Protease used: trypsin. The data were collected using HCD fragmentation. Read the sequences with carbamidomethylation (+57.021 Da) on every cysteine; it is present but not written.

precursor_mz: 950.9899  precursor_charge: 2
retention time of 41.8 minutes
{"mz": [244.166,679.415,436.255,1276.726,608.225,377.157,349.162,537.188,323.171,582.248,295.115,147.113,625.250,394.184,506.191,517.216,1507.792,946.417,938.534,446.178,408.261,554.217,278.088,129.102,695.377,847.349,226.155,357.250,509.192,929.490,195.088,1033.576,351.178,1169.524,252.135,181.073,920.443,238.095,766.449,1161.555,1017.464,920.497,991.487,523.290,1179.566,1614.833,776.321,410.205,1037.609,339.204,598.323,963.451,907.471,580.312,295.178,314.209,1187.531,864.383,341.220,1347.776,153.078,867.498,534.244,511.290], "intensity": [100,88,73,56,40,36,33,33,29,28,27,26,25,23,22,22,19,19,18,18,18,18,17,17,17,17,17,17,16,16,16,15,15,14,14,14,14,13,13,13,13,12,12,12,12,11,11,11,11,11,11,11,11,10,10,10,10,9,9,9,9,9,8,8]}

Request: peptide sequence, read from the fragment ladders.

With m/z 950.9899 and charge 2+, the precursor has a neutral mass of 1899.965 Da.

y ions in order from the C-terminus, measured from water plus a proton (19.018):
y1 147.113: +128.095 = K
y2 244.166: +97.053 = P
y3 357.250: +113.084 = L/I
y(n) 679.415: +322.165 = a gap of unknown composition
y(n) 766.449: +87.034 = S
y(n) 867.498: +101.049 = T
y(n) 938.534: +71.036 = A
y(n) 1037.609: +99.075 = V
y(n) 1276.726: +239.117 = a gap of unknown composition
y(n) 1347.776: +71.050 = A
y(n) 1507.792: +160.016 = C(+57.02)
Going from the last y ion to the whole peptide (MH+): 393.18 = a gap of unknown composition

b series | from N-terminus | start H+ (1.007):
b1 181.073: +180.066 = H with the terminal +43.01
b2 238.095: +57.022 = G
b3 295.115: +57.020 = G
b4 394.184: +99.069 = V
b5 554.217: +160.033 = C(+57.02)
b6 625.250: +71.033 = A
b(n) 864.383: +239.133 = a gap of unknown composition
b(n) 963.451: +99.068 = V

Together the steps give [Carbamyl]-HGGVCA<239.133>VATS<322.165>LPK, with each open stretch written as its mass. Leu and Ile weigh the same, so both are written L.

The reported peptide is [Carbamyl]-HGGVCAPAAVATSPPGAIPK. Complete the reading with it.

PAA accounts for the 239.133 gap (calc. 239.127).
PPGA accounts for the 322.165 gap (calc. 322.164).
Peptide mass: 1899.963 Da (calculated).

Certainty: 99%
Peaks accounted for: 147.113: y1 +K | 244.166: y2 +P | 357.250: y3 +I | 679.415: y7 | 766.449: y8 +S | 867.498: y9 +T | 938.534: y10 +A | 1037.609: y11 +V | 1276.726: y14 +PAA | 1347.776: y15 +A | 1507.792: y16 +C | 181.073: b1 +[Carbamyl]-H | 238.095: b2 +G | 295.115: b3 +G | 394.184: b4 +V | 554.217: b5 +C | 625.250: b6 +A | 864.383: b9 +PAA | 963.451: b10 +V | 129.102: y1-H2O | 226.155: y2-H2O | 153.078: a1 | 252.135: PPG internal | 323.171: PPGA internal | 339.204: PAAV internal | 436.255: PPGAI internal | 511.290: PAAVAT internal